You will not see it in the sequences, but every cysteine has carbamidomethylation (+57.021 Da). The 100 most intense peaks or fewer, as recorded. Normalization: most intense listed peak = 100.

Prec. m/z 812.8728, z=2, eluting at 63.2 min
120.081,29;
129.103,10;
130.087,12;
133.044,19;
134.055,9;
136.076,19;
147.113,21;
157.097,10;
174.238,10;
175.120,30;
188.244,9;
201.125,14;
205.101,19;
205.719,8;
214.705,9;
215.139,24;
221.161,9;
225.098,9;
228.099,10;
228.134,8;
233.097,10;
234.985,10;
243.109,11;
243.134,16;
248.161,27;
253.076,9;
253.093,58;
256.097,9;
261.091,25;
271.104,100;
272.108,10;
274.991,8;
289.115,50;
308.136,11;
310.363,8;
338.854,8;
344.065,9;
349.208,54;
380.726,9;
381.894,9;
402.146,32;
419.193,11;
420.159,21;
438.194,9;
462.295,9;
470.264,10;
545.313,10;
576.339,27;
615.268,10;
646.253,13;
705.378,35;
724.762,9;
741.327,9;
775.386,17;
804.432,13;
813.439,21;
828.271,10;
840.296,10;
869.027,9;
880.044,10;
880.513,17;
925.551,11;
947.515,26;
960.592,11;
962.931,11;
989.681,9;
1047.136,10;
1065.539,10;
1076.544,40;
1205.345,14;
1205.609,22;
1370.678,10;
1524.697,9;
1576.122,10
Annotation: 147.113 = y1 +K | 248.161 = y2 +T | 349.208 = y3 +T | 462.295 = y4 +I | 576.339 = y5 +N | 705.378 = y6 +E | 947.515 = y8 +EL | 1076.544 = y9 +E | 1205.609 = y10 +E | 1524.697 = y13 +STM | 289.115 = b3 +[+43.0058]-GST | 420.159 = b4 +M | 129.103 = y1-H2O | 130.087 = y1-NH3 | 271.104 = b3-H2O | 402.146 = b4-H2O | 205.101 = internal TM-CO | 215.139 = internal IT | 228.134 = internal NI | 233.097 = internal TM | 243.134 = internal EL | 261.091 = internal ME | 470.264 = internal LENI | 272.108 = b3-H2O M+1
Rank 1: [+43.0058]-GSTMEEELENITTK 99%
Modifications: carbamylation on the N-terminus; Elemental formula: C65H109N17O29S; Theoretical neutral mass: 1623.7298 Da; Bonds covered: 11 of 13; Protein match: Cytosolic phospholipase A2 (PLA2G4A, P47712); Species: Homo sapiens; Neutral mass: 1623.731 Da; Order not shown by the fragments: S2-T3, E7-L8

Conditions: The sample analysed here came from Homo sapiens. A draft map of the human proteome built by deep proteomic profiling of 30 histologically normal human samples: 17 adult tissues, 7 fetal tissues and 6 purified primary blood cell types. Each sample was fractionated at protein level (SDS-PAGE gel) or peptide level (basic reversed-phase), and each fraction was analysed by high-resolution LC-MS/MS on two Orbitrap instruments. Sample conditions: clinical group: histologically normal; time: adult; material: monocytes; extract: basic reversed-phase peptide fractionation; method: basic reversed-phase fractionation, LTQ Orbitrap Elite; fraction: 27. Digestion was done with trypsin. Fragmentation method: HCD.